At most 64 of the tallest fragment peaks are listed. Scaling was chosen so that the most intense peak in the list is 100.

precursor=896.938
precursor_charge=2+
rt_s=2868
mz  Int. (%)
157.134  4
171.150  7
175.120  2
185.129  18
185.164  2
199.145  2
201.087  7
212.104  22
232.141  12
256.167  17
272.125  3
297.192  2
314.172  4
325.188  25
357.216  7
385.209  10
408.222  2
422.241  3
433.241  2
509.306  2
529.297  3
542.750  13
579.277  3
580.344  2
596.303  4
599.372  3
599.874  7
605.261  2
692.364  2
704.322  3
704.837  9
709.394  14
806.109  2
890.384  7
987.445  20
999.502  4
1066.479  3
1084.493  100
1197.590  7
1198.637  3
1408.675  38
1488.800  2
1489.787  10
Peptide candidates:
#1 LAAEPNLPPGEVEEDGR, 0.99
Elemental formula: C76H121N21O29
Share of listed intensity explained: 85%
Backbone bonds with an ion: 11 of 16
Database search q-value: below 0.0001
Protein match: Cobyrinic acid a,c-diamide synthase (Pden_2913, A1B653)
Location: 58-74
Protein's organism: Paracoccus denitrificans
Stretches of unproven order: L1-A2, P5-N6, G10-E11, E13-D15
Ions assigned:
- y1 +R, 175.12
- y2 +G, 232.14
- y5 +EED, 605.26
- y6 +V, 704.32
- y8 +GE, 890.38
- y9 +P, 987.45
- y10 +P, 1084.49
- y10++, 542.75
- y11 +L, 1197.59
- y13 +PN, 1408.68
- y13++, 704.84
- b2 +LA, 185.13
- b3 +A, 256.17
- b4 +E, 385.21
- b6 +PN, 596.30
- b7 +L, 709.39
- y10-H2O, 1066.48
- b6-NH3, 579.28
- b7-NH3, 692.36
- a2, 157.13
- a4, 357.22
- AE internal, 201.09
- PN internal, 212.10
- AAE internal, 272.13
- PNL internal, 325.19
- PNLP internal, 422.24

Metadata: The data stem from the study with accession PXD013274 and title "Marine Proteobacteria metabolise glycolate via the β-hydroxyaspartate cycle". organism=Paracoccus denitrificans PD1222. Proteolysis was carried out with trypsin. Data acquired on Q Exactive.